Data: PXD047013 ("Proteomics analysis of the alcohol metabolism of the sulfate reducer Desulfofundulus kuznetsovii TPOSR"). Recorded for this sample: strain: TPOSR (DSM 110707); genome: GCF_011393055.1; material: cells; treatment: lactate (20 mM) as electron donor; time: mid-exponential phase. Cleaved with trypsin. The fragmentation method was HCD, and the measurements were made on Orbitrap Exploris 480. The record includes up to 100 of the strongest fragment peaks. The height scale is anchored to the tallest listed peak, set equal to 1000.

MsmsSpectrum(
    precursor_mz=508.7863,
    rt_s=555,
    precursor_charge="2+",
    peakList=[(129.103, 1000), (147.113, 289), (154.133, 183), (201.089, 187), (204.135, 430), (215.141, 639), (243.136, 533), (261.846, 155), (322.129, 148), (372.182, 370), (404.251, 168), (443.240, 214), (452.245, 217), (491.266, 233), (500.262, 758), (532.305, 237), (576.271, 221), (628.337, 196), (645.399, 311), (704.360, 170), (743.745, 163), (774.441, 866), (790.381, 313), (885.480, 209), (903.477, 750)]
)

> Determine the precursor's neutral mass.
With 1.00728 as the proton mass, (m/z − 1.00728) × 2 = 1015.558 Da.

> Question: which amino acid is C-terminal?
K = lysine.

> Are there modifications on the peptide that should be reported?
No.

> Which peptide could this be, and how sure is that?
IEEIQKEK
Conf.: 99%

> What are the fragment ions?
129.103 = y1-18, 147.113 = y1, 215.141 = a2, 243.136 = b2, 372.182 = b3, 404.251 = y3, 443.240 = y7-18^2+, 452.245 = y7^2+, 500.262 = p-17^2+, 532.305 = y4, 645.399 = y5, 774.441 = y6, 885.480 = y7-18, 903.477 = y7

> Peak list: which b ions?
b2 and b3.

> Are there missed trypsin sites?
The number of missed sites is 1: after K6.